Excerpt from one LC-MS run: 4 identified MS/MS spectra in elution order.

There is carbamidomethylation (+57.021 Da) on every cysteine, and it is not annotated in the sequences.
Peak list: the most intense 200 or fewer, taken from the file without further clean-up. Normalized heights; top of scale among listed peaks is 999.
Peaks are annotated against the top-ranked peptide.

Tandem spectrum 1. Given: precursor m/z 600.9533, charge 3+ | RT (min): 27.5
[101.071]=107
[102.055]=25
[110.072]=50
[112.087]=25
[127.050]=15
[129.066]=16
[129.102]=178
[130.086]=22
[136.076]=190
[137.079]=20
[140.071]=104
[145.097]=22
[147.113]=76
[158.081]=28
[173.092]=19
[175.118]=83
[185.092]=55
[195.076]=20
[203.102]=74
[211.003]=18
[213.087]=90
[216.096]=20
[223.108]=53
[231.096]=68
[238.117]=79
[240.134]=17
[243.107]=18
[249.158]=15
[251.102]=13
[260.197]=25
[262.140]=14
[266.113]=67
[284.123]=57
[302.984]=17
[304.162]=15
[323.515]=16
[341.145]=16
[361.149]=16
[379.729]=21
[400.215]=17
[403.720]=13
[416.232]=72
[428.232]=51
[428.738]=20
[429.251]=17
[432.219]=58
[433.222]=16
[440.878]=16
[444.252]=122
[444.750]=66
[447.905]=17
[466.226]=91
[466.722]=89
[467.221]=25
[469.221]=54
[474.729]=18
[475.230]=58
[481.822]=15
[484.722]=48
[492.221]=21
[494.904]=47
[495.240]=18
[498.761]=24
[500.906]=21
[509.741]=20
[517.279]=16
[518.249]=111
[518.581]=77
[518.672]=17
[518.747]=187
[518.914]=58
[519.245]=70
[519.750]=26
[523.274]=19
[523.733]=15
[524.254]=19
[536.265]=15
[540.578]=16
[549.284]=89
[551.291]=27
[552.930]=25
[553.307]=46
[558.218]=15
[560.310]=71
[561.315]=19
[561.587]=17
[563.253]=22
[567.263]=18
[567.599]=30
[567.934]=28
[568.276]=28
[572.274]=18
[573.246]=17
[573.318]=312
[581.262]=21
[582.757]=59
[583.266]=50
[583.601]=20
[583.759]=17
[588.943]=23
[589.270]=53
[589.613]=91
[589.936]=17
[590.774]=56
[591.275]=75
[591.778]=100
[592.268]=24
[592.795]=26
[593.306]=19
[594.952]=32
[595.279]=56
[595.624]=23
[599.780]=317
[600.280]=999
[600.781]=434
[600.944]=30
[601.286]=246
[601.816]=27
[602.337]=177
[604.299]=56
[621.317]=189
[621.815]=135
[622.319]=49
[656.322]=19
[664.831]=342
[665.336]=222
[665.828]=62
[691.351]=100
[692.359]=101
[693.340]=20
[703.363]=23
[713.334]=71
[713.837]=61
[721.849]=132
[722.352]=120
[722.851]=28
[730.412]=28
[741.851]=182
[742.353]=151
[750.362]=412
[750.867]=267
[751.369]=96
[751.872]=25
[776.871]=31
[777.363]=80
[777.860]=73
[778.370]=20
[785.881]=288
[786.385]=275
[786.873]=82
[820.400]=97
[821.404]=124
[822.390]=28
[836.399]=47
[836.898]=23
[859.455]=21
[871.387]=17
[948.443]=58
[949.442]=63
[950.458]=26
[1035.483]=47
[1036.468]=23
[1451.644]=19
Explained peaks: 147.113 is y1 +K | 260.197 is y2 +L | 730.412 is y6 | 859.455 is y7 +E | 498.761 is y8²⁺ +H | 549.284 is y9²⁺ +T | 592.795 is y10²⁺ +S | 621.317 is y11²⁺ +G | 664.831 is y12²⁺ +S | 721.849 is y13²⁺ +N | 750.362 is y14²⁺ +G | 785.881 is y15²⁺ +A | 524.254 is y15³⁺ | 836.399 is y16²⁺ +T | 231.096 is b2 +ET | 129.102 is y1-H2O | 130.086 is y1-NH3 | 656.322 is y12-NH3²⁺ | 713.334 is y13-NH3²⁺ | 741.851 is y14-NH3²⁺ | 776.871 is y15-H2O²⁺ | 777.363 is y15-NH3²⁺ | 213.087 is b2-H2O | 284.123 is b3-H2O | 341.145 is b4-H2O | 102.055 is a1 | 203.102 is a2 | 594.952 is precursor-H2O³⁺ | 595.279 is precursor-NH3³⁺ | 243.107 is int. AGN | 101.071 is immonium Q | 110.072 is immonium H | 112.087 is immonium R-NH3 | 621.815 is y11²⁺ isotope | 622.319 is y11²⁺ 2nd isotope | 665.336 is y12²⁺ isotope | 713.837 is y13-NH3²⁺ isotope | 722.352 is y13²⁺ isotope | 722.851 is y13²⁺ 2nd isotope | 742.353 is y14-NH3²⁺ isotope | 750.867 is y14²⁺ isotope | 751.369 is y14²⁺ 2nd isotope | 751.872 is y14²⁺ 3rd isotope | 777.860 is y15-NH3²⁺ isotope | 786.385 is y15²⁺ isotope | 836.898 is y16²⁺ isotope
Rank 1: ETAGNSGSTHEGREQLK
Probability correct: 99%
Apparently also in the isolation window: YSQEMKQER, charge 2, m/z 599.78; its peaks: 175.118 is y1 | 251.102 is b2 | 304.162 is y2 | 432.219 is y3 | 560.310 is y4 | 691.351 is y5 | 820.400 is y6 | 1035.483 is y8

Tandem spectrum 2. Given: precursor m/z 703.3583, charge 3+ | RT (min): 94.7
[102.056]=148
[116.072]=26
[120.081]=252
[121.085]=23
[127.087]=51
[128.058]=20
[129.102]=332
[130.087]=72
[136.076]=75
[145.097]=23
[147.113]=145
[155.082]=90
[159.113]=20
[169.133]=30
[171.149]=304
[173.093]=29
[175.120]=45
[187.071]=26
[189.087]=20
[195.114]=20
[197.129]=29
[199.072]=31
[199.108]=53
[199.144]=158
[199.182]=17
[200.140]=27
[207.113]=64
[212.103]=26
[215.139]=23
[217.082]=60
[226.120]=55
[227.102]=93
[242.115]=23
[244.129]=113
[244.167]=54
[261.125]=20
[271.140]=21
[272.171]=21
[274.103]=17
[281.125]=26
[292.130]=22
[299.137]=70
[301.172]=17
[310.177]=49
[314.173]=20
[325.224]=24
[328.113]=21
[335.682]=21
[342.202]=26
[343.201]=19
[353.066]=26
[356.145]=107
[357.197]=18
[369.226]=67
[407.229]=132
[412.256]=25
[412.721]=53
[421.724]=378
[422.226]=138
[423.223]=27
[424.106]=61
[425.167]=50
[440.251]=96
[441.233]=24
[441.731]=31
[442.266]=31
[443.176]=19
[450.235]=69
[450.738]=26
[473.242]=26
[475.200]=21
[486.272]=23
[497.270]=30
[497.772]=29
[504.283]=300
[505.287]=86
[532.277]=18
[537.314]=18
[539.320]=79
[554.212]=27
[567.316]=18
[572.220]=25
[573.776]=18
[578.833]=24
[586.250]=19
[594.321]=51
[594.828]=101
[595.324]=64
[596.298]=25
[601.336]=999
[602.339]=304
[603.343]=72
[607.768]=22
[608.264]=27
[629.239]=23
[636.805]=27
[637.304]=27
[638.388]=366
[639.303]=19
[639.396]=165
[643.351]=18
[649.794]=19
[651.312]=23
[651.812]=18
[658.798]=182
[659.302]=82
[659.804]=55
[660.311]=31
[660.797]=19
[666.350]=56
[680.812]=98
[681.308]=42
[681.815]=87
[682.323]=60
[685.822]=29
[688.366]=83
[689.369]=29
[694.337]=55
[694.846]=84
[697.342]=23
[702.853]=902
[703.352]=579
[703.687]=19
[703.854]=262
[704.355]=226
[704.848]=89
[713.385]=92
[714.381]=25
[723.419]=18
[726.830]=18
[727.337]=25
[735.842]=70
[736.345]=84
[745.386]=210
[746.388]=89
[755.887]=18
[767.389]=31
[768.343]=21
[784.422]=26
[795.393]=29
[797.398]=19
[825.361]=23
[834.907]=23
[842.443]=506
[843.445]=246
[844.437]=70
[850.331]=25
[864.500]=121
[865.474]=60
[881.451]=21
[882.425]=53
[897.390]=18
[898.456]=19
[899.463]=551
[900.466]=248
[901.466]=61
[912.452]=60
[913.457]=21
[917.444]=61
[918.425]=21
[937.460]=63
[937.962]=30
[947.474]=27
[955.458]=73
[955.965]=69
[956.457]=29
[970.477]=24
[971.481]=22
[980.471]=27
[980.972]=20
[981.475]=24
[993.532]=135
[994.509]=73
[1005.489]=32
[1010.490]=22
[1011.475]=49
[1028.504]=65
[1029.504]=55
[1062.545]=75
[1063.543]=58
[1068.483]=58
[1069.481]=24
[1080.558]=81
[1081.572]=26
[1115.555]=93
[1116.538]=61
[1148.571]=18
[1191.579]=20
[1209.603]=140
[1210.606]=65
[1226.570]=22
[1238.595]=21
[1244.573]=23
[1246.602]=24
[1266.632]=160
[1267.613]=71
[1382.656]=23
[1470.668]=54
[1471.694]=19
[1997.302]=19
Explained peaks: 147.113 is y1 +K | 310.177 is y2 +Y | 407.229 is y3 +P | 504.283 is y4 +P | 601.336 is y5 +P | 301.172 is y5²⁺ | 688.366 is y6 +S | 745.386 is y7 +G | 842.443 is y8 +P | 421.724 is y8²⁺ | 899.463 is y9 +G | 450.235 is y9²⁺ | 1028.504 is y10 +E | 1244.573 is y12 +ES | 1470.668 is y14 +PE | 735.842 is y14²⁺ | 955.458 is y18²⁺ | 199.144 is b2 +VV | 314.173 is b3 +D | 442.266 is b4 +K | 539.320 is b5 +P | 638.388 is b6 +V | 993.532 is b9 +PEE | 497.270 is b9²⁺ | 1080.558 is b10 +S | 1209.603 is b11 +E | 1266.632 is b12 +G | 129.102 is y1-H2O | 130.087 is y1-NH3 | 486.272 is y4-H2O | 244.129 is y4-NH3²⁺ | 335.682 is y6-H2O²⁺ | 412.721 is y8-H2O²⁺ | 881.451 is y9-H2O | 441.233 is y9-H2O²⁺ | 1010.490 is y10-H2O | 1011.475 is y10-NH3 | 1226.570 is y12-H2O | 726.830 is y14-H2O²⁺ | 1062.545 is b10-H2O | 596.298 is b11-H2O²⁺ | 171.149 is a2 | 127.087 is int. GP-CO | 155.082 is int. GP | 169.133 is int. PV-CO | 187.071 is int. EG | 189.087 is int. ES-CO | 195.114 is int. PP | 197.129 is int. PV | 199.072 is int. ES-H2O | 199.108 is int. PE-CO | 212.103 is int. GPG | 217.082 is int. ES | 227.102 is int. PE | 242.115 is int. PGS | 261.125 is int. PY | 274.103 is int. SEG | 299.137 is int. GPGS | 325.224 is int. KPV | 343.201 is int. VDK | 356.145 is int. PEE | 423.223 is int. PVPE | 440.251 is int. VDKP | 443.176 is int. PEES | 572.220 is int. PEESE | 629.239 is int. PEESEG | 639.303 is int. PVPEES | 102.056 is immonium E | 136.076 is immonium Y | 422.226 is y8²⁺ isotope | 450.738 is y9²⁺ isotope | 497.772 is b9²⁺ isotope | 505.287 is y4 isotope | 602.339 is y5 isotope | 603.343 is y5 2nd isotope | 639.396 is b6 isotope | 689.369 is y6 isotope | 727.337 is y14-H2O²⁺ isotope | 736.345 is y14²⁺ isotope | 746.388 is y7 isotope | 843.445 is y8 isotope | 900.466 is y9 isotope | 901.466 is y9 2nd isotope | 955.965 is y18²⁺ isotope | 1029.504 is y10 isotope | 1063.543 is b10-H2O isotope | 1210.606 is b11 isotope
Rank 1: VVDKPVPEESEGPGSPPPYK
Probability correct: 99%

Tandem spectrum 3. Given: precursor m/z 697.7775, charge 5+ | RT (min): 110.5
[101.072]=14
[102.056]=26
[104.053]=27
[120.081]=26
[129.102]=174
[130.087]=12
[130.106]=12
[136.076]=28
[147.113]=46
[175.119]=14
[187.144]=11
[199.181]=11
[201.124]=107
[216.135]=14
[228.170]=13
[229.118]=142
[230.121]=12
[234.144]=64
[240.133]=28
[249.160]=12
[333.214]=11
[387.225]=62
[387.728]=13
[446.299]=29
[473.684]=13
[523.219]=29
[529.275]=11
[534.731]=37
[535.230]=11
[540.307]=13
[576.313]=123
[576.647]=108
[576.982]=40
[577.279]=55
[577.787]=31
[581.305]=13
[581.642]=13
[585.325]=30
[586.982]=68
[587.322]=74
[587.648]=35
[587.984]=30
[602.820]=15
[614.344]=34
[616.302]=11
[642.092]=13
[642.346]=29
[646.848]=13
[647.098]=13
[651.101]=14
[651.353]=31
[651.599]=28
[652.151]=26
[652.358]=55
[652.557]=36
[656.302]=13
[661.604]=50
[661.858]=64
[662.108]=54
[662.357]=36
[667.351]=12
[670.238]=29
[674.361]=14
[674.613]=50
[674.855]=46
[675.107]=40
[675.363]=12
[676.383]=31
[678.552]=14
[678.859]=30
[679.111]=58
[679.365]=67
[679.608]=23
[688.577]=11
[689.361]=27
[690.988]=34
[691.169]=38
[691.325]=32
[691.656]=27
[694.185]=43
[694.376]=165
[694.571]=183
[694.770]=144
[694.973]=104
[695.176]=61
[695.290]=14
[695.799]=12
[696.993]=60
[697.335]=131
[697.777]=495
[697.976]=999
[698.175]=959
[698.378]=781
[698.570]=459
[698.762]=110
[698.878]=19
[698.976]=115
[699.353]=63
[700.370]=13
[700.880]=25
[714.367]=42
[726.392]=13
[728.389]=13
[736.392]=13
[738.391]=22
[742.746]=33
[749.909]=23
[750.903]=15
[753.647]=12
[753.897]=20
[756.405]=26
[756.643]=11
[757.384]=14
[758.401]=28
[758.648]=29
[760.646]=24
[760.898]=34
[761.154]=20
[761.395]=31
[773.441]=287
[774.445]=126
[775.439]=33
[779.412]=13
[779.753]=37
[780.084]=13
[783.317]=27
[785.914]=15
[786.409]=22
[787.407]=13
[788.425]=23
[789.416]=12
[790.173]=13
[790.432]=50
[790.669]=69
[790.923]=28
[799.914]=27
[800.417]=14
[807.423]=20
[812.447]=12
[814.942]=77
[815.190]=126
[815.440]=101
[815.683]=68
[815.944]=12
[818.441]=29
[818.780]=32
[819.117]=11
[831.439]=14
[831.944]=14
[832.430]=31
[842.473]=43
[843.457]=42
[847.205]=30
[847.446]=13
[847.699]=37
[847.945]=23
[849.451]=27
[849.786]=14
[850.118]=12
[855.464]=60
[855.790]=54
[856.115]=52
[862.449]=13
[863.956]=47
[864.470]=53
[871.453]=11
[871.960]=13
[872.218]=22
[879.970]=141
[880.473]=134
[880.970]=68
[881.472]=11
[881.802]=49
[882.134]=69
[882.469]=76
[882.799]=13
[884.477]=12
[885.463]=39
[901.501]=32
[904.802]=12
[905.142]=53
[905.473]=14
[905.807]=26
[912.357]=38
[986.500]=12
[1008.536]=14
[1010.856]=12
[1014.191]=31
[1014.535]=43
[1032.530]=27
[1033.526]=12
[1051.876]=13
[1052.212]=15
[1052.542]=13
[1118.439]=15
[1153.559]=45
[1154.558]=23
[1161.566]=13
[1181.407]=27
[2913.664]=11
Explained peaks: 147.113 is y1 +K | 234.144 is y2 +S | 333.214 is y3 +V | 446.299 is y4 +L | 676.383 is y6 +TE | 773.441 is y7 +P | 387.225 is y7²⁺ | 901.501 is y8 +Q | 1032.530 is y9 +M | 738.391 is y13²⁺ | 831.439 is y15²⁺ +SV | 879.970 is y16²⁺ +P | 586.982 is y16³⁺ | 1008.536 is y18²⁺ +EK | 758.401 is y20³⁺ +KE | 849.451 is y23³⁺ +SVS | 881.802 is y24³⁺ +P | 652.151 is y29⁵⁺ | 229.118 is b2 +VE | 585.325 is b5 +VKE | 714.367 is b6 +E | 842.473 is b7 +K | 799.914 is b14²⁺ | 863.956 is b15²⁺ +K | 576.313 is b15³⁺ | 818.441 is b22³⁺ | 904.802 is b24³⁺ +MQ | 129.102 is y1-H2O | 130.087 is y1-NH3 | 216.135 is y2-H2O | 756.405 is y7-NH3 | 884.477 is y8-NH3 | 779.412 is y14-NH3²⁺ | 871.453 is y16-NH3²⁺ | 726.392 is b13-H2O²⁺ | 790.923 is b14-H2O²⁺ | 201.124 is a2 | 694.376 is precursor-NH3⁵⁺ | 697.777 is precursor⁵⁺ | 540.307 is int. PTELV | 101.072 is immonium Q | 102.056 is immonium E | 104.053 is immonium M | 130.106 is y1-H2O isotope | 230.121 is b2 isotope | 387.728 is y7²⁺ isotope | 576.647 is b15³⁺ isotope | 576.982 is b15³⁺ 2nd isotope | 694.571 is precursor-NH3⁵⁺ isotope | 694.770 is precursor-NH3⁵⁺ 2nd isotope | 694.973 is precursor-NH3⁵⁺ 3rd isotope | 697.976 is precursor⁵⁺ isotope | 698.175 is precursor⁵⁺ 2nd isotope | 698.378 is precursor⁵⁺ 3rd isotope | 774.445 is y7 isotope | 800.417 is b14²⁺ isotope | 818.780 is b22³⁺ isotope | 819.117 is b22³⁺ 2nd isotope | 831.944 is y15²⁺ isotope | 849.786 is y23³⁺ isotope | 850.118 is y23³⁺ 2nd isotope | 871.960 is y16-NH3²⁺ isotope | 880.473 is y16²⁺ isotope | 880.970 is y16²⁺ 2nd isotope | 881.472 is y16²⁺ 3rd isotope | 882.134 is y24³⁺ isotope | 882.469 is y24³⁺ 2nd isotope | 882.799 is y24³⁺ 3rd isotope | 1033.526 is y9 isotope
Rank 1: VEVKEEKPSVSKEEKPSVSKVEMQPTELVSK
Probability correct: 99%

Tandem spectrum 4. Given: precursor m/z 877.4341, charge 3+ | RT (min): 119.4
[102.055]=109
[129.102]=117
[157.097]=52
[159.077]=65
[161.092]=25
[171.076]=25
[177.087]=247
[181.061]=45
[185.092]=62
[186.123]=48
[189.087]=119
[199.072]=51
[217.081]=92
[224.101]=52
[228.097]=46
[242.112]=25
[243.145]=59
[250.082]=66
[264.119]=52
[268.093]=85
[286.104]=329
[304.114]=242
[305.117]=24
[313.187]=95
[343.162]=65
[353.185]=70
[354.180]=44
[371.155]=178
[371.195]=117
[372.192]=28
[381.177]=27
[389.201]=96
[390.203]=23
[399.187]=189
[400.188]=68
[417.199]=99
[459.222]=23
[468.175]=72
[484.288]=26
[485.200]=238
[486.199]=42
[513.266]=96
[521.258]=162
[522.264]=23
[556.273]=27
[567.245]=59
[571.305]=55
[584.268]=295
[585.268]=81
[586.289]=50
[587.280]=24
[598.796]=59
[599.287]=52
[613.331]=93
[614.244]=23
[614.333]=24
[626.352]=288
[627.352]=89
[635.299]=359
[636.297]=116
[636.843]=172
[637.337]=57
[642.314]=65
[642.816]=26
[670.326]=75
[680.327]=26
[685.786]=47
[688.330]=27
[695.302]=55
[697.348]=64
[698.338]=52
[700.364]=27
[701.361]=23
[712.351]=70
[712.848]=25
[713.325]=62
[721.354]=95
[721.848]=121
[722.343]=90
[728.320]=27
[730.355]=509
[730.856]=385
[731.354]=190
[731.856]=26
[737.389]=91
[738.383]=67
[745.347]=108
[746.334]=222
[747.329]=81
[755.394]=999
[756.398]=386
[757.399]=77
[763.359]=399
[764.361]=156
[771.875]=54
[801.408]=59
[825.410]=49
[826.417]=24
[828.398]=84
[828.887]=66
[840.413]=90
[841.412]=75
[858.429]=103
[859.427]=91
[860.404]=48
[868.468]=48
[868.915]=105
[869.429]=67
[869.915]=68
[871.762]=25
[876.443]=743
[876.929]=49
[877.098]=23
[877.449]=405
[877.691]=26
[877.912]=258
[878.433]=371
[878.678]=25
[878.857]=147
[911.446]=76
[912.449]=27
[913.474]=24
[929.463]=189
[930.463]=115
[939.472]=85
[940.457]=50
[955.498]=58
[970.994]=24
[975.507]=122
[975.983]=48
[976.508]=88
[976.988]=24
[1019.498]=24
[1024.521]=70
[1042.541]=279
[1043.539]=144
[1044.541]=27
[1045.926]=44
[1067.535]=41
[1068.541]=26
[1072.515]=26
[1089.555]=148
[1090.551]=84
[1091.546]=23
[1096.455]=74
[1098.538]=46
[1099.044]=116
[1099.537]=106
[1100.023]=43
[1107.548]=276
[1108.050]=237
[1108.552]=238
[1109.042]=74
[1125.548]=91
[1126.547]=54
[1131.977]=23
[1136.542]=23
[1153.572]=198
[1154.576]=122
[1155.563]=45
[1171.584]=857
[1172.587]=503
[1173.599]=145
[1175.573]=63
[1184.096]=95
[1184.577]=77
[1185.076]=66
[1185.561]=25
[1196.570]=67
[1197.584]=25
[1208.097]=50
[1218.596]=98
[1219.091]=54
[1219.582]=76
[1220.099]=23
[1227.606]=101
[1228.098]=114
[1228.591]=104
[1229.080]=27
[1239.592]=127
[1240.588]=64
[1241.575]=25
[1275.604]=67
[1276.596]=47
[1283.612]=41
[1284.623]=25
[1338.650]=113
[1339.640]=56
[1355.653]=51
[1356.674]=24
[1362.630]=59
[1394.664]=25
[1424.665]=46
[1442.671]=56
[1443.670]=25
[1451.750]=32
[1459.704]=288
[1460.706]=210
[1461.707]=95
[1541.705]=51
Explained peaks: 177.087 is y2 +TG | 264.119 is y3 +S | 521.258 is y5 +KE | 635.299 is y6 +N | 763.359 is y7 +Q | 975.507 is y9 +VI | 1089.555 is y10 +N | 1218.596 is y11 +E | 1275.604 is y12 +G | 1459.704 is y14 +PS | 730.355 is y14²⁺ | 1107.548 is y21²⁺ | 217.081 is b2 +ES | 304.114 is b3 +S | 417.199 is b4 +L | 858.429 is b8 | 929.463 is b9 +A | 1042.541 is b10 +L | 1171.584 is b11 +E | 586.289 is b11²⁺ | 1355.653 is b13 +PS | 828.398 is b16²⁺ +GEN | 1184.096 is b22²⁺ | 1227.606 is b23²⁺ +S | 159.077 is y2-H2O | 745.347 is y7-H2O | 746.334 is y7-NH3 | 1072.515 is y10-NH3 | 1442.671 is y14-NH3 | 721.354 is y14-H2O²⁺ | 721.848 is y14-NH3²⁺ | 1098.538 is y21-H2O²⁺ | 1099.044 is y21-NH3²⁺ | 1155.563 is y22-NH3²⁺ | 199.072 is b2-H2O | 286.104 is b3-H2O | 399.187 is b4-H2O | 712.351 is b7-NH3 | 840.413 is b8-H2O | 911.446 is b9-H2O | 1024.521 is b10-H2O | 513.266 is b10-NH3²⁺ | 1153.572 is b11-H2O | 1338.650 is b13-NH3 | 1394.664 is b14-H2O | 698.338 is b14-NH3²⁺ | 868.915 is b17-H2O²⁺ | 1175.573 is b22-NH3²⁺ | 102.055 is a1 | 189.087 is a2 | 389.201 is a4 | 871.762 is precursor-NH3³⁺ | 157.097 is int. PS-CO | 185.092 is int. PS | 224.101 is int. PSG-H2O | 242.112 is int. PSG | 243.145 is int. NK | 313.187 is int. PSK | 343.162 is int. ENV | 371.155 is int. EPSG | 459.222 is int. NKES | 484.288 is int. IQNK | 485.200 is int. PSGEN | 584.268 is int. PSGENV | 626.352 is int. PSKEAL | 305.117 is b3 isotope | 390.203 is a4 isotope | 400.188 is b4-H2O isotope | 486.199 is int. PSGEN isotope | 522.264 is y5 isotope | 585.268 is int. PSGENV isotope | 627.352 is int. PSKEAL isotope | 636.297 is y6 isotope | 730.856 is y14²⁺ isotope | 731.354 is y14²⁺ 2nd isotope | 731.856 is y14²⁺ 3rd isotope | 764.361 is y7 isotope | 841.412 is b8-H2O isotope | 859.427 is b8 isotope | 912.449 is b9-H2O isotope | 930.463 is b9 isotope | 976.508 is y9 isotope | 1043.539 is b10 isotope | 1044.541 is b10 2nd isotope | 1090.551 is y10 isotope | 1091.546 is y10 2nd isotope | 1099.537 is y21-NH3²⁺ isotope | 1108.050 is y21²⁺ isotope | 1108.552 is y21²⁺ 2nd isotope | 1154.576 is b11-H2O isotope | 1172.587 is b11 isotope | 1173.599 is b11 2nd isotope | 1228.098 is b23²⁺ isotope | 1228.591 is b23²⁺ 2nd isotope | 1276.596 is y12 isotope | 1443.670 is y14-NH3 isotope | 1460.706 is y14 isotope | 1461.707 is y14 2nd isotope
Rank 1: ESSLPSKEALEPSGENVIQNKESTG
Probability correct: 99%

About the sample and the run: Taxonomy: Homo sapiens. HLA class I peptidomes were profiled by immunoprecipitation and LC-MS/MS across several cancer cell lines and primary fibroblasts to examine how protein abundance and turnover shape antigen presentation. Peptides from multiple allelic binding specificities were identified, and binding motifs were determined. Conditions of this sample: strain: HCC1143; material: cells; extract: HLA class I bound peptides (immunoprecipitation); method: Q Exactive. Tandem mass spectra were obtained by HCD.